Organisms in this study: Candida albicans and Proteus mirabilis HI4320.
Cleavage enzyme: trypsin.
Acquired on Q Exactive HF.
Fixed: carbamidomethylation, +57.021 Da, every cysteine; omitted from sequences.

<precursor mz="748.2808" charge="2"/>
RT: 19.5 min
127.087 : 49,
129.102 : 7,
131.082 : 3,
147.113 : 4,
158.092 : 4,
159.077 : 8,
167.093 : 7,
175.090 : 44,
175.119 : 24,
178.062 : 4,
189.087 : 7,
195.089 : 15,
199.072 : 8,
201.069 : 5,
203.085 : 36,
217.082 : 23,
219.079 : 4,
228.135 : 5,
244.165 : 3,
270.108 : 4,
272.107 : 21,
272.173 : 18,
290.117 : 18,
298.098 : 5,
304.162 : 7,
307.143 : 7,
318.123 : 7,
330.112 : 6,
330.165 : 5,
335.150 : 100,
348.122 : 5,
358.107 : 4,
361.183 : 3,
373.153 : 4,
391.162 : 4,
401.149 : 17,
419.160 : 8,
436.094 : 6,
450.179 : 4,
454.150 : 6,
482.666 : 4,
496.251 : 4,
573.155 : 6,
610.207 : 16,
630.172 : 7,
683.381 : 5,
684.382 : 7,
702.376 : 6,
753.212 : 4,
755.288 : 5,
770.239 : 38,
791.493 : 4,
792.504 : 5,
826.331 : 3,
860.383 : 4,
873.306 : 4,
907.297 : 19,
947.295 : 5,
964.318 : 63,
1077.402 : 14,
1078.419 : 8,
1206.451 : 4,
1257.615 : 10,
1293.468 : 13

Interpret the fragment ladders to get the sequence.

Precursor at m/z 748.2808 and 2+, hence neutral mass 1494.547 Da.

y series, read from the C-terminus, starting from water plus a proton (19.018):
y1 175.119: +156.101 = R
y2 335.150: +160.031 = C(+57.02)
y3 450.179: +115.029 = D
y4 610.207: +160.028 = C(+57.02)
y5 770.239: +160.032 = C(+57.02)
y6 907.297: +137.058 = H
y7 964.318: +57.021 = G
y8 1077.402: +113.084 = L/I
y9 1206.451: +129.049 = E
y10 1293.468: +87.017 = S
Final y -> MH+: 202.09 = a gap (could be A + M, or T + T, in either order)

b-ion ladder, read starting at the N-terminus, from a single proton (1.007):
b2 203.085: +202.078 = a gap (could be A + M, or D + S, or T + T, in either order)
b3 290.117: +87.032 = S
b4 419.160: +129.043 = E

These steps get as far as [202.078]SELGHCCDCR, leaving the gaps open. L is written for L/I.

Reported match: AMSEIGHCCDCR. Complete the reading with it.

Gap 202.078 -> AM (202.078)
Whole peptide: calculated 1494.547 Da, measured 1494.547.

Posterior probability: 99%
Fragment ions: 158.092 y1-NH3, 167.093 GH-CO internal, 175.090 a2, 175.119 y1, 189.087 SE-CO internal, 195.089 GH internal, 199.072 SE-H2O internal, 201.069 MS-H2O internal, 203.085 b2, 217.082 SE internal, 219.079 MS internal, 272.107 b3-H2O, 290.117 b3, 298.098 HC internal, 318.123 y2-NH3, 330.112 MSE-H2O internal, 330.165 SEI internal, 335.150 y2, 348.122 MSE internal, 391.162 a4, 401.149 b4-H2O, 419.160 b4, 436.094 CCD internal, 450.179 y3, 454.150 y6 2+, 482.666 y7 2+, 573.155 HCCD internal, 610.207 y4, 753.212 y5-NH3, 770.239 y5, 907.297 y6, 947.295 y7-NH3, 964.318 y7, 1077.402 y8, 1206.451 y9, 1293.468 y10